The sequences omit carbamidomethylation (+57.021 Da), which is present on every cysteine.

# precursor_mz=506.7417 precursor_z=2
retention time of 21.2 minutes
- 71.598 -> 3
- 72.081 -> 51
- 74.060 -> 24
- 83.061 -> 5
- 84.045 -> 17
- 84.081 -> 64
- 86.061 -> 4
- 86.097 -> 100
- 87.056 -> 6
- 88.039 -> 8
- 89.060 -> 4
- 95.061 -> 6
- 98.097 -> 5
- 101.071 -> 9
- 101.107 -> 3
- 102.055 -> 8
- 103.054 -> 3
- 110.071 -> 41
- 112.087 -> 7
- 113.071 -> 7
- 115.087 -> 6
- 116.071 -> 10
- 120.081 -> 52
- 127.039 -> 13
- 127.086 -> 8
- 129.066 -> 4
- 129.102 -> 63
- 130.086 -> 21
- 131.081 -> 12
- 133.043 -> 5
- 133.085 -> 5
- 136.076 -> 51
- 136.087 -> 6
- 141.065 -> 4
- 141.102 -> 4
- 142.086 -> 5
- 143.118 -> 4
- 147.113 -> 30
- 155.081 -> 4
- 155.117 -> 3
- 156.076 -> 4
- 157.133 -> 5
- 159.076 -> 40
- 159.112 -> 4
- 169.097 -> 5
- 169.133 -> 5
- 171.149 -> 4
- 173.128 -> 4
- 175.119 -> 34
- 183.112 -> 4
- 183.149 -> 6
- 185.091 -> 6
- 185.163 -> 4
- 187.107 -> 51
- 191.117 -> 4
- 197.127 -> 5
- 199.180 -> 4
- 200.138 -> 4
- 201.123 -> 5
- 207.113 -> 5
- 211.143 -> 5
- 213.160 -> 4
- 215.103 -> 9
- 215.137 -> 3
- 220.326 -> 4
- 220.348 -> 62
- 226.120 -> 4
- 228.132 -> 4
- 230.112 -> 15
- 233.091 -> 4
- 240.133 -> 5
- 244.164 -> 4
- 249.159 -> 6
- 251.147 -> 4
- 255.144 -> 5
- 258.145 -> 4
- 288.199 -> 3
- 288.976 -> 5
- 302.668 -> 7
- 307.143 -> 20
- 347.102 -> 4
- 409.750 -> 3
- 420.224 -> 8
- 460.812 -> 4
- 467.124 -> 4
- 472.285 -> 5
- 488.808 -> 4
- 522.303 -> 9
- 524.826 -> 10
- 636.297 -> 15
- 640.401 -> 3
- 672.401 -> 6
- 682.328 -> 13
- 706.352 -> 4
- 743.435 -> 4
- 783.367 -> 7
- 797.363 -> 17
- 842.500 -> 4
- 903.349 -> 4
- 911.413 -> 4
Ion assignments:
147.113,y1
307.143,y2
420.224,y3
636.297,y5
783.367,y6
911.413,y8
159.076,b2
230.112,b3
706.352,b7
129.102,y1-18
130.086,y1-17
141.065,b2-18
74.060,a1
131.081,a2
84.045,E-18 immonium
84.081,K-17 immonium
86.097,L/I immonium
101.107,K immonium
102.055,E immonium
120.081,F immonium
133.043,C(cam) immonium
Possible identities:
#1 TGAFSELCK | secure
Modified residues: only the fixed ones | Chemical formula: C43H69N11O15S | Calculated mass: 1011.4695 Da | Precursor mass error: -0.7 ppm | Explained intensity: 43% | Bond coverage: 7 of 8 | Protein match: Major facilitator superfamily-related transporter, putative (PF3D7_0914700, Q8I305) | Taxon: Plasmodium falciparum | Neutral mass: 1011.469 Da | Residues whose order the peaks leave open: S5-E6

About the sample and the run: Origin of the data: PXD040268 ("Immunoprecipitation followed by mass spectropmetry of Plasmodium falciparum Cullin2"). The material is from Plasmodium falciparum 3D7. Saponin-isolated parasites lysed in NP-40 buffer, anti-HA immunoprecipitation with protein A/G beads, SDS elution, in-gel stacking, trypsin digestion; LC-MS/MS on Q Exactive HF with HCD fragmentation. The sample: material: asexual blood-stage parasites (saponin-isolated); genotype: PfCullin-2-cDDHA knock-in (HA-tagged); treatment: bait PfCullin-2-HA; extract: anti-HA immunoprecipitate. The proteins underwent trypsin digestion. Note that the data were acquired on Q Exactive HF with HCD fragmentation.